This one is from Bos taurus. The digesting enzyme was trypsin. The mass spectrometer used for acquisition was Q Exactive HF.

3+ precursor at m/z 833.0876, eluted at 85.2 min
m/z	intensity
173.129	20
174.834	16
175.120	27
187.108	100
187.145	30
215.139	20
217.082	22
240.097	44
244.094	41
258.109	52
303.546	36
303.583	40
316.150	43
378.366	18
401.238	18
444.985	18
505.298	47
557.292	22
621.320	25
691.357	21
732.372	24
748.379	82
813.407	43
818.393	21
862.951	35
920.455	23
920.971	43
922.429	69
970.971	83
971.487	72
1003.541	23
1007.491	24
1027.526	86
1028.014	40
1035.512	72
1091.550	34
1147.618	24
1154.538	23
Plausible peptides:
- SVEQLTDVLVNEILC(pam)GADGTSIK with a sodium ion in place of a proton (+21.982 Da); the site is not settled (0.90)
Measured neutral mass: 2496.241 Da
Peak annotations:
187.108 b2
1027.526 y19^2
970.971 y18^2
748.379 y8
1035.512 y10
922.429 y9
258.109 EQ internal
505.298 y5
240.097 EQ-H2O internal
813.407 y15^2
316.150 b3
244.094 GAD internal
862.951 y16^2
1091.550 y20^2
187.145 LT-CO internal
920.455 y17^2
557.292 b5
217.082 TD internal
691.357 y7
215.139 LT internal